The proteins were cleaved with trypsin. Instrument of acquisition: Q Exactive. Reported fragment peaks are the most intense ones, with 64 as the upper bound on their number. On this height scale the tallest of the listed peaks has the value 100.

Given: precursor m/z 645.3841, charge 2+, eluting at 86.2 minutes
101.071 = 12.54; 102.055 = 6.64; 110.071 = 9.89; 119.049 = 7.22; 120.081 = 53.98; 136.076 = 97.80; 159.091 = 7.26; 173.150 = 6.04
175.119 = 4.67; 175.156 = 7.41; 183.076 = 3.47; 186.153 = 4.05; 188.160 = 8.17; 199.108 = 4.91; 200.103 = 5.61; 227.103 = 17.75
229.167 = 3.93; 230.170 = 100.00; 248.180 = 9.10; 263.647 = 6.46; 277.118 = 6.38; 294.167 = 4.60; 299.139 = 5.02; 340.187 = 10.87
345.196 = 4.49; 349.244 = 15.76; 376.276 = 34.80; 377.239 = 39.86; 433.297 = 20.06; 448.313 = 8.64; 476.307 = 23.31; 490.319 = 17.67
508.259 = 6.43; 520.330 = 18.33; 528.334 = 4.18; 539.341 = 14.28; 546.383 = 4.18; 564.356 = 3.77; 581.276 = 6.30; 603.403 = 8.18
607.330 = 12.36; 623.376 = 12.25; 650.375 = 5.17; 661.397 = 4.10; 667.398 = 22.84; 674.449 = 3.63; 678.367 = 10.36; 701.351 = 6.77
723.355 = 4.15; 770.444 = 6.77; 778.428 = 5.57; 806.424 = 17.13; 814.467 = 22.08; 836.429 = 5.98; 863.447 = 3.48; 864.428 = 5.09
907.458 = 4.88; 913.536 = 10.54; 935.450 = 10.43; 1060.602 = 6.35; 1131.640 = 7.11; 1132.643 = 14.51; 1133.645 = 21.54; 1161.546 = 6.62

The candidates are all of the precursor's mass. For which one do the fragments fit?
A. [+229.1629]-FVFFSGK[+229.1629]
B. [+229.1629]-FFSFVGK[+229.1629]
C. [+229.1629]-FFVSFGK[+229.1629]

The answer is A, [+229.1629]-FVFFSGK[+229.1629]. Number of matched b and y ions: 10 for A, 4 for B and 6 for C.

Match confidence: 99%
Assigned peaks:
230.170  whole tag
120.081  immonium F
377.239  b1
376.276  y1
476.307  b2
667.398  y4
814.467  y5
433.297  y2
520.330  y3
349.244  a1
623.376  b3
913.536  y6
448.313  a2
770.444  b4
650.375  y4-17